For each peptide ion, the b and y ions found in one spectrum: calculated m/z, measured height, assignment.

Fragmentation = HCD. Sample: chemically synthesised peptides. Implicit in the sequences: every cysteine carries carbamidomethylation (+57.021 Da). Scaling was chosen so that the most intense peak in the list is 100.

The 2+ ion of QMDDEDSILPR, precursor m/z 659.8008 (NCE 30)
[175.119,14] <y1>, [260.106,12] <b2>, [272.172,100] <y2>, [375.133,2] <b3>, [385.256,66] <y3>
[498.340,22] <y4>, [585.372,72] <y5>, [700.399,72] <y6>, [829.441,44] <y7>, [944.468,32] <y8>
[1059.495,99] <y9>, [1190.536,18] <y10>

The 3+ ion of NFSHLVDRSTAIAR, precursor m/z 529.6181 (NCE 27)
[175.119,3] <y1>, [262.119,14] <b2>, [349.151,3] <b3>, [387.733,9] <y7^2>, [430.277,2] <y4>
[445.246,4] <y8^2>, [485.249,3] <b8^2>, [486.210,2] <b4>, [494.780,17] <y9^2>, [531.325,2] <y5>
[551.322,26] <y10^2>, [599.294,4] <b5>, [618.357,2] <y6>, [619.852,36] <y11^2>, [663.368,100] <y12^2>
[671.349,2] <b12^2>, [736.902,7] <y13^2>, [813.389,2] <b7>

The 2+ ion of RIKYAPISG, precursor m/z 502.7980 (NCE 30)
[163.071,27] <y2>, [270.192,3] <b2>, [316.698,4] <b5^2>, [365.224,57] <b6^2>, [373.208,18] <y4>
[398.287,5] <b3>, [421.766,100] <b7^2>, [444.245,3] <y5>, [465.282,21] <b8^2>, [561.351,7] <b4>
[632.388,51] <b5>, [729.441,2] <b6>, [842.525,20] <b7>